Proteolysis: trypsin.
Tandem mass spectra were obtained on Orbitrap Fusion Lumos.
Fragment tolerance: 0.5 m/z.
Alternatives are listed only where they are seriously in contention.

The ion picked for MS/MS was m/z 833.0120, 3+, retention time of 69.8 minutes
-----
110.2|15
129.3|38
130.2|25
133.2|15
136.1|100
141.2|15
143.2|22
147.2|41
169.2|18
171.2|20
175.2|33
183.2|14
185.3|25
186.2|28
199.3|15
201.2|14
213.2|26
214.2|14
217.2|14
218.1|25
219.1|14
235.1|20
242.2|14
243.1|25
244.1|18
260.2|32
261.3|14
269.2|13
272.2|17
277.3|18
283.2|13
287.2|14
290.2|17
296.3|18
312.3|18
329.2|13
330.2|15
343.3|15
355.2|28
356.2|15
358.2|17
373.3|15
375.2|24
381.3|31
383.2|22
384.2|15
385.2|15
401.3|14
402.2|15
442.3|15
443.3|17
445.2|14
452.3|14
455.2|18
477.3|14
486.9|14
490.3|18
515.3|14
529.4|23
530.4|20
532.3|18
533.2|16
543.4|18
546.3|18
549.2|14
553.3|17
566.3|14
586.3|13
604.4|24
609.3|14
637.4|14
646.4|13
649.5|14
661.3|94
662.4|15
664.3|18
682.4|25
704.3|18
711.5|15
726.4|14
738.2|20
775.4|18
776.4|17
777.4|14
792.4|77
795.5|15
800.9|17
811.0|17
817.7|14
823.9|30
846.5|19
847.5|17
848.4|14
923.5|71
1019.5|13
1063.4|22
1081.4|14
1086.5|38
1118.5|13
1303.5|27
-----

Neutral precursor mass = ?
Evaluating 3 × (m/z − 1.00728) gives 2496.014 Da.

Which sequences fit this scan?
GQGC(+57.02)YATGAGTGIGC(+57.02)YMMGNDDLK
Conf.: near certain

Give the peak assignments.
* 147.2 = y1
* 260.2 = y2
* 490.3 = y4
* 604.4 = y5
* 661.3 = y6
* 792.4 = y7
* 923.5 = y8
* 1086.5 = y9
* 1303.5 = y11
* 186.2 = b2
* 243.1 = b3
* 566.3 = b5
* 637.4 = b6
* 1081.4 = b12
* 242.2 = y2-H2O
* 586.3 = y5-H2O
* 549.2 = b5-NH3
* 1063.4 = b12-H2O
* 609.3 = a6
* 375.2 = y3 or a4
* 136.1 = Y immonium
* 662.4 = y6 M+1

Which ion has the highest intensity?
Peak m/z 136.1 -> Y immonium: the immonium ion of tyrosine.

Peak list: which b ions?
b2, b3, b5, b6 and b12.